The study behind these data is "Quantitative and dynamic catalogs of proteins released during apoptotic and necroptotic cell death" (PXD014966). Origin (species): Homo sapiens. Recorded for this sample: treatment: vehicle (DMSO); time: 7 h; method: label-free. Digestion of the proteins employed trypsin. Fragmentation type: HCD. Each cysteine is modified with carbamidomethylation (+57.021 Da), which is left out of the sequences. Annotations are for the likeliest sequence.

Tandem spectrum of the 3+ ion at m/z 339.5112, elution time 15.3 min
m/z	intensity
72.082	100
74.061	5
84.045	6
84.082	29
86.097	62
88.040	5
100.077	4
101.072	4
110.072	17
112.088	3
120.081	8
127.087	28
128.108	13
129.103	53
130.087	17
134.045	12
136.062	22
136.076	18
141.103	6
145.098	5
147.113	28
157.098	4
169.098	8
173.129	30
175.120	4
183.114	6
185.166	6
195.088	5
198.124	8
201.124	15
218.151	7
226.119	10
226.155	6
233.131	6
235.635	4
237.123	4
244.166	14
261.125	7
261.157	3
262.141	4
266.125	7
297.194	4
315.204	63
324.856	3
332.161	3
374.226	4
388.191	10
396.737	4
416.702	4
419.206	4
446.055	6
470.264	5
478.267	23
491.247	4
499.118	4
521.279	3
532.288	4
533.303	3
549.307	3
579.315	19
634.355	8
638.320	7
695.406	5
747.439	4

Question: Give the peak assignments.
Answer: 147.113 is y1, 74.061 is y1(2+), 262.141 is y2, 491.247 is y4, 638.320 is y5, 388.191 is y6(2+), 416.702 is y7(2+), 129.103 is y1-H2O, 130.087 is y1-NH3, 237.123 is y4-H2O(2+), 266.125 is internal AGH, 84.045 is immonium Q-NH3, 84.082 is immonium K-NH3, 86.097 is immonium L/I, 88.040 is immonium D, 101.072 is immonium Q, 110.072 is immonium H, 120.081 is immonium F

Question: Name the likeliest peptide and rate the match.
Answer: LAGHFTQDK
Probability correct: 99%
Other possibilities: none

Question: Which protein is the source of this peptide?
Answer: Peroxisomal targeting signal 1 receptor (PEX5, P50542), residues 20 to 28.